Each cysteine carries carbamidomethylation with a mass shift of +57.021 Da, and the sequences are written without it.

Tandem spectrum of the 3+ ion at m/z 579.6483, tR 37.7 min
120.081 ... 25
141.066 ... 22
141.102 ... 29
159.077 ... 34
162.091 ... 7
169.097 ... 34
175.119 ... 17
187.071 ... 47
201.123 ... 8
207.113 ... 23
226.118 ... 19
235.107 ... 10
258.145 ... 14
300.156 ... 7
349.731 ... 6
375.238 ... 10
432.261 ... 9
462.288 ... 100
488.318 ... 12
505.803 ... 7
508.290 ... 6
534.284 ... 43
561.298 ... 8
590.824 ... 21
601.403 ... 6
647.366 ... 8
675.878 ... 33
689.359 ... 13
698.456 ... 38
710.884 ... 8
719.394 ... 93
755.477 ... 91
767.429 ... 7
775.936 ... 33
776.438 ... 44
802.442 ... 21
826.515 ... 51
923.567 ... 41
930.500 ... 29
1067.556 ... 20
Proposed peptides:
* GELSGLLHQLQEKER (confidence 99%)
Chemical formula: C74H125N23O25
Error: +0.8 ppm
Intensity explained: 49%
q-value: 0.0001
Protein match: Kinectin (Ktn1, Q61595)
Neutral mass: 1735.923 Da
Peaks accounted for:
175.119: y1
432.261: y3
561.298: y4
689.359: y5
802.442: y6
930.500: y7
1067.556: y8
534.284: y8(2+)
590.824: y9(2+)
647.366: y10(2+)
675.878: y11(2+)
719.394: y12(2+)
775.936: y13(2+)
187.071: b2
300.156: b3
710.884: y12-NH3(2+)
767.429: y13-NH3(2+)
159.077: a2
201.123: internal-LS
258.145: internal-EK
776.438: y13(2+) iso1
Further peaks fit a co-eluting peptide: FSPAGPILSIR, charge 2, m/z 579.34; its peaks: b2 235.107, y3 375.238, y4 488.318, y5 601.403, y6 698.456, y7 755.477, y8 826.515, y9 923.567

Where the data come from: Sample source (organism): Mus musculus. The sample: strain: B16F10; material: cells; genotype: stable expression of TurboID-MFN2; extract: streptavidin pull-down of biotinylated proteins. Proteins were proteolysed with trypsin. Precursors were fragmented using HCD; instrument: Q Exactive.